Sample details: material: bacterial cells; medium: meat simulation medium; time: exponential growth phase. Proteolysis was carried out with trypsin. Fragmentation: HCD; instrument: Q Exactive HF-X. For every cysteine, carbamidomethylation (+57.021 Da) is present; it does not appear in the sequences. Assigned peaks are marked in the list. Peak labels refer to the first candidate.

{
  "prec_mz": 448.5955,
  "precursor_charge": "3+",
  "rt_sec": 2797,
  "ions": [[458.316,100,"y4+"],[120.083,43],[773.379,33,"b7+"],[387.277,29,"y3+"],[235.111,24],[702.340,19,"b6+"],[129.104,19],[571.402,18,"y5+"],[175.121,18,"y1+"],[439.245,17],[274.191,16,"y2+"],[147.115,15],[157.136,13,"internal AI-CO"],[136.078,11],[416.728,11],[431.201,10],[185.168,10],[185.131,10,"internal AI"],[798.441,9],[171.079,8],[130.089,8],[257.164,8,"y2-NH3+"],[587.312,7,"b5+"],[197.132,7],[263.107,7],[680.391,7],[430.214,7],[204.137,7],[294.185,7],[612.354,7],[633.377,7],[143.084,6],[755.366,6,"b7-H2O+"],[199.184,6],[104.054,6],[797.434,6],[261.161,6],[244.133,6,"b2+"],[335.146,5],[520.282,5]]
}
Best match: KDITEDAIAIVR, very strong
Modifications: none | Calculated mass: 1342.7456 Da | Bonds covered: 8 of 11 | Order not fixed by the main ion series: K1-D2, I3-E5